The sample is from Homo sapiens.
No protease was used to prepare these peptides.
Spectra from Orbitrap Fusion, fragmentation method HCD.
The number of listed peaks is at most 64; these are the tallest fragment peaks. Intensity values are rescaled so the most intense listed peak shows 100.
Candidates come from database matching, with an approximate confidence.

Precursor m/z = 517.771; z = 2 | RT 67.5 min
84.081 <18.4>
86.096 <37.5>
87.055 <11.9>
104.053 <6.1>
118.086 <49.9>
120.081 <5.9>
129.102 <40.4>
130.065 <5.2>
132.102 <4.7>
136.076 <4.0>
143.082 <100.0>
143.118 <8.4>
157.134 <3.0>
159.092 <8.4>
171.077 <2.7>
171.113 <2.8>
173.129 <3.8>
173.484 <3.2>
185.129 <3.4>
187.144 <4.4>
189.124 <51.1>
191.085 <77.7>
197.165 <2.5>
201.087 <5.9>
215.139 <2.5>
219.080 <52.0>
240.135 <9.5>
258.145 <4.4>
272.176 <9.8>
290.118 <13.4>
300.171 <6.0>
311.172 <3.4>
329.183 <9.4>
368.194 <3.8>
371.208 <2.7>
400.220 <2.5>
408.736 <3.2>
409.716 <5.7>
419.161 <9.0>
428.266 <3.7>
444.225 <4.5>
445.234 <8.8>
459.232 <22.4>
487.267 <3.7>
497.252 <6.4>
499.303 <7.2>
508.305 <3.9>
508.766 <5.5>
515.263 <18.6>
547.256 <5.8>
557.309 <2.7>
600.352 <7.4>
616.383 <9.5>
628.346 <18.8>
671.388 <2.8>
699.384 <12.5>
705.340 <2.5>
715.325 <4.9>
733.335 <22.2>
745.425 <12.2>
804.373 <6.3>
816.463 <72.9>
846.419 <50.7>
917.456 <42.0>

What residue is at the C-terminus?
The residue is valine (V).

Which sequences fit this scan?
SMAEKWIAV 0.99

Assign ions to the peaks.
191.09 [a2]; 816.46 [y7]; 219.08 [b2]; 189.12 [y2]; 846.42 [b7]; 118.09 [y1]; 917.46 [b8]; 86.10 [L/I immonium]; 459.23 [b8++]; 733.34 [b6]; 515.26 [internal AEKW]; 84.08 [K-NH3 immonium]; 290.12 [b3]; 745.43 [y6]; 272.18 [internal WI-CO]; 240.14 [internal EK-H2O]; 616.38 [y5]; 329.18 [internal AEK]; 419.16 [b4]; 159.09 [W immonium]; 499.30 [internal KWIA]; 104.05 [M immonium]; 300.17 [internal WI]; 201.09 [internal AE]; 547.26 [b5]; 508.77 [prec-H2O++]; 715.33 [b6-H2O]; 444.23 [internal EKW]; 258.15 [internal EK]; 428.27 [internal KWI]; 311.17 [internal AEK-H2O]; 185.13 [internal IA]; 408.74 [y7++]; 157.13 [internal IA-CO]; 171.11 [y2-H2O]; 557.31 [internal EKWI]; 371.21 [internal WIA]; 400.22 [y7-NH3++]; 705.34 [a6]

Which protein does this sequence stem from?
Probable E3 ubiquitin-protein ligase HERC6 (HERC6, Q8IVU3), residues 385 to 393.

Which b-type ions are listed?
b2, b3, b4, b5, b6, b7 and b8.

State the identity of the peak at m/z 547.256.
m/z 547.256 = b5; the first 5 residues (SMAEK), charge 1+.

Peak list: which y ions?
y1, y2, y5, y6 and y7.